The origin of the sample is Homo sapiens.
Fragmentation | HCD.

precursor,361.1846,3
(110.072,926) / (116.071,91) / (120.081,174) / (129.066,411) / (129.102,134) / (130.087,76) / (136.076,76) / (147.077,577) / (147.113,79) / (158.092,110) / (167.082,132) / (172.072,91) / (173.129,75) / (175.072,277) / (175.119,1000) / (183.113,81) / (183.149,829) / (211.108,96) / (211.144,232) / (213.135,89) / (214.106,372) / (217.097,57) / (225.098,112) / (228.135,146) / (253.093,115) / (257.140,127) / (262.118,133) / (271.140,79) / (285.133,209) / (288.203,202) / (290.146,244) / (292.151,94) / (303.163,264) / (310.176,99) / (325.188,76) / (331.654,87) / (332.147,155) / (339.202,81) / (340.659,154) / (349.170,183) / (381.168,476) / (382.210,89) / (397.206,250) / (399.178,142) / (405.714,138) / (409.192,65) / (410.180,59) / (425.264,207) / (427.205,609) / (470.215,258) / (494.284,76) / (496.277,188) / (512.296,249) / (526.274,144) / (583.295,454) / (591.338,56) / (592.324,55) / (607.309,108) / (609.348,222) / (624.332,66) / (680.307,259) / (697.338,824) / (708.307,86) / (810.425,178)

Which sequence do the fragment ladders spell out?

The precursor, m/z 361.1846 with charge state 3+, has neutral mass 1080.532 Da.

The y ions, taken from the C-terminus, build up from water plus a proton (19.018):
y1 175.119: +156.101 = R
y2 290.146: +115.027 = D
y3 427.205: +137.059 = H
y4 526.274: +99.069 = V
y5 583.295: +57.021 = G
y6 697.338: +114.043 = N
y7 810.425: +113.087 = L/I
Gap between the last y ion and the whole peptide (MH+): 271.11 = a gap that fits D + R (order open)

Sequence with mass gaps: <gap 271.11>LNGVHDR. Leu and Ile weigh the same, so both are written L.

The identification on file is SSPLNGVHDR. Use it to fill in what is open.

The gap of 271.11 is SSP, calculated 271.117.
The peptide's calculated mass is 1080.531 Da.

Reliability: 99%
Ion assignments:
y1	175.119
imm. H	110.072
internal-PL-CO	183.149
y6	697.338
y3	427.205
a2	147.077
y5	583.295
y3²⁺	214.106
b2	175.072
y8³⁺	303.163
y6-NH3	680.307
y7-NH3²⁺	397.206
y2	290.146
internal-PL	211.144
y6²⁺	349.170
y7	810.425
y6-NH3²⁺	340.659
internal-LN	228.135
y4	526.274
y7²⁺	405.714
internal-HD	253.093
internal-HD-CO	225.098
y1-NH3	158.092
y5²⁺	292.151
internal-NG	172.072
internal-PLNG	382.210
internal-NGV	271.140
internal-PLN	325.188
y3-H2O	409.192
y3-NH3	410.180